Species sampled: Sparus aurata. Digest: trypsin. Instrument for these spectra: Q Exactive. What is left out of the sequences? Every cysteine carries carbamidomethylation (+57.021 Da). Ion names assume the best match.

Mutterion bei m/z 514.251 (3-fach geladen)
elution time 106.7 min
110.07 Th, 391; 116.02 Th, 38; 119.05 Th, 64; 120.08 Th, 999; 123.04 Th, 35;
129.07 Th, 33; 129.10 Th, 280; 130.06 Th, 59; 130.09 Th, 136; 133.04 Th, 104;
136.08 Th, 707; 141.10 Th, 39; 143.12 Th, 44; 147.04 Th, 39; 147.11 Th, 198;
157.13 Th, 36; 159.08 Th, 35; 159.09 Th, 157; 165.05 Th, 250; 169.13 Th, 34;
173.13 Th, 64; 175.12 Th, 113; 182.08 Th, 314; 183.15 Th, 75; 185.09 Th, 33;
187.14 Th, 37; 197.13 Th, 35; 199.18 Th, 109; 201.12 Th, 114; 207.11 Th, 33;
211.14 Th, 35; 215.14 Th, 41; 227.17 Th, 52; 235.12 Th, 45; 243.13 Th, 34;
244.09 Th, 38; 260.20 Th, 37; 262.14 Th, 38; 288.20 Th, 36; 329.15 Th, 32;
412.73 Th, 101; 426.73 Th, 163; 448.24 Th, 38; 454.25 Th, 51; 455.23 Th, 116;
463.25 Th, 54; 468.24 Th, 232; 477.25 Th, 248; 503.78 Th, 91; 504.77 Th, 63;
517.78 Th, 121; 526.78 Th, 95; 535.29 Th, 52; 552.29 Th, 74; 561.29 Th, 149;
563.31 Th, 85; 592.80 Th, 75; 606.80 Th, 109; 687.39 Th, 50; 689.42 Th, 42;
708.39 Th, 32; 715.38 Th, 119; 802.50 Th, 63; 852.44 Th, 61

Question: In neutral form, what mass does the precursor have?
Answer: Take the m/z, subtract 1.00728, multiply what remains by 3, and you get 1539.731 Da.

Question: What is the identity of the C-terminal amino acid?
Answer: Tyrosine [Y].

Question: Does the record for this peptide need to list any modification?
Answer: No, none to report.

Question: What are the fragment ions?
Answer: 182.08 -> y1 +Y; 329.15 -> y2 +F; 455.23 -> b4; 715.38 -> b6 +FL; 852.44 -> b7 +H; 426.73 -> b7++; 477.25 -> b8++ +T; 526.78 -> b9++ +V; 606.80 -> b10++ +C; 468.24 -> b8-H2O++; 517.78 -> b9-H2O++; 687.39 -> a6; 173.13 -> int. TV-CO; 201.12 -> int. TV; 110.07 -> immonium H; 120.08 -> immonium F; 133.04 -> immonium C(cam); 136.08 -> immonium Y

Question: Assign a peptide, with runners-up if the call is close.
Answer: SNRPFLHTVCFY
Confidence: almost certain, 99%

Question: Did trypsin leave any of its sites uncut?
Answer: Zero missed sites.